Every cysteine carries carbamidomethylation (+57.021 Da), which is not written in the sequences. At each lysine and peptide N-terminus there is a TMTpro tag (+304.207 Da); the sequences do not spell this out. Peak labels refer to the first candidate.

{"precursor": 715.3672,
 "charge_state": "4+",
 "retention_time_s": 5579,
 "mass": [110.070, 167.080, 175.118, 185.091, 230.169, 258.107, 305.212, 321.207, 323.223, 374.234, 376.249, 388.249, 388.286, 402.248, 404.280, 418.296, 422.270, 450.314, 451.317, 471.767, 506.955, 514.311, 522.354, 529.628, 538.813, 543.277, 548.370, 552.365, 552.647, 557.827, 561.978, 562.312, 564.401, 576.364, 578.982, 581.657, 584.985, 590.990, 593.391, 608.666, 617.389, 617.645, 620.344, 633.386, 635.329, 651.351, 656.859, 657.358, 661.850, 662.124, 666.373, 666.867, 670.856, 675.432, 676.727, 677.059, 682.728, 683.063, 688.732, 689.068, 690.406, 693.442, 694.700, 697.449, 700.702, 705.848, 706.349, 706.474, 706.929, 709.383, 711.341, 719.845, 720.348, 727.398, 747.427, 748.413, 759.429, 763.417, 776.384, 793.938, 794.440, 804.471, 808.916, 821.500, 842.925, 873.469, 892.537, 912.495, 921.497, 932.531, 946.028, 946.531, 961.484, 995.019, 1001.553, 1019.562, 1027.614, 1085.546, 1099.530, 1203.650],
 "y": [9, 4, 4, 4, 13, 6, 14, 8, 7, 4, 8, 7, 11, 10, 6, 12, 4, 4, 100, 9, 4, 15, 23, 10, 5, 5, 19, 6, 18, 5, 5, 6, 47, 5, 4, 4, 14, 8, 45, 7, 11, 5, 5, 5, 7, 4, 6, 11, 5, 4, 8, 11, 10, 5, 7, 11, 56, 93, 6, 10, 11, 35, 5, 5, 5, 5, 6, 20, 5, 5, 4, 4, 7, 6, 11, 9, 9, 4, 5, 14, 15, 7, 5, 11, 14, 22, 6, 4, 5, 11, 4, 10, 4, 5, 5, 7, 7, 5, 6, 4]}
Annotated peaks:
mz,ion
451.317,y1 +K
564.401,y2 +L
693.442,y3 +E
821.500,y4 +Q
892.537,y5 +A
538.813,y7(2+) +PS
418.296,b1 +L
576.364,b3 +GT
633.386,b4 +G
690.406,b5 +G
747.427,b6 +G
675.432,y3-H2O
804.471,y4-NH3
402.248,y4-H2O(2+)
873.469,b8-H3PO4
1085.546,b10-H3PO4
759.429,b11-H3PO4(2+)
842.925,b12-H3PO4(2+)
548.370,a3
305.212,tag ion
Proposed sequence: LGTGGGGS(ph)PDKS(ph)PSAQELK
ID confidence: high, 95%
Mass error: -1.7 ppm; Neutral mass: 2857.440 Da

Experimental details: The sample: fraction: 6. Cleavage enzyme: trypsin. The method of fragmentation was HCD.